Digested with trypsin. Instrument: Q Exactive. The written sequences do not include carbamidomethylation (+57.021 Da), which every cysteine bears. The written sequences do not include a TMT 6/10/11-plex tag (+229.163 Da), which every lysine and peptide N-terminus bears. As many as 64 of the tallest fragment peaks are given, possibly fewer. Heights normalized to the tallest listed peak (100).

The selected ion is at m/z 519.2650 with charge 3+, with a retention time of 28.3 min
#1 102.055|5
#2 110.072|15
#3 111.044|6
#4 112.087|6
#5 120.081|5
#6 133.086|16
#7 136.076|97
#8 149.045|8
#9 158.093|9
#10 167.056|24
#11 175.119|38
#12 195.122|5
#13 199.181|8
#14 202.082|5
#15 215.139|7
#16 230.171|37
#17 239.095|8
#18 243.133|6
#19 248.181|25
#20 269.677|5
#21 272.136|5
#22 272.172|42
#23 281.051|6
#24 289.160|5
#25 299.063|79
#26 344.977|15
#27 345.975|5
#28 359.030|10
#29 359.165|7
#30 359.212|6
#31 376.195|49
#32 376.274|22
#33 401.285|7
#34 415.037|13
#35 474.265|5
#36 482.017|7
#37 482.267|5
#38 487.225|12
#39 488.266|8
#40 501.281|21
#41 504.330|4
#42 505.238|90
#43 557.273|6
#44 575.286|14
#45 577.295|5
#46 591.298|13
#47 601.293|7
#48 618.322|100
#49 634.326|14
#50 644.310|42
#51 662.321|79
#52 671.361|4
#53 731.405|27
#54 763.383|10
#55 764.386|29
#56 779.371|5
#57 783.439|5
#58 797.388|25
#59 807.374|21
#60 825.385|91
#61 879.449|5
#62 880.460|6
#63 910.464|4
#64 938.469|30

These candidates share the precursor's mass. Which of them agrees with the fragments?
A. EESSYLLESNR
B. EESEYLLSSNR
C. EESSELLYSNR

The answer is A.

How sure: secure, 99%
Ions assigned:
y1 +R: 175.119
y2 +N: 289.160
y3 +S: 376.195
y4 +E: 505.238
y5 +L: 618.322
y6 +L: 731.405
b1 +E: 359.212
b3 +ES: 575.286
b4 +S: 662.321
b5 +Y: 825.385
b6 +L: 938.469
y1-NH3: 158.093
y2-NH3: 272.136
y3-NH3: 359.165
y4-H2O: 487.225
y5-NH3: 601.293
b3-H2O: 557.273
b4-H2O: 644.310
b5-H2O: 807.374
a4: 634.326
a5: 797.388
internal SN: 202.082
internal LE-CO: 215.139
internal LE: 243.133
imm. E: 102.055
imm. R-NH3: 112.087
imm. Y: 136.076
intact tag: 230.171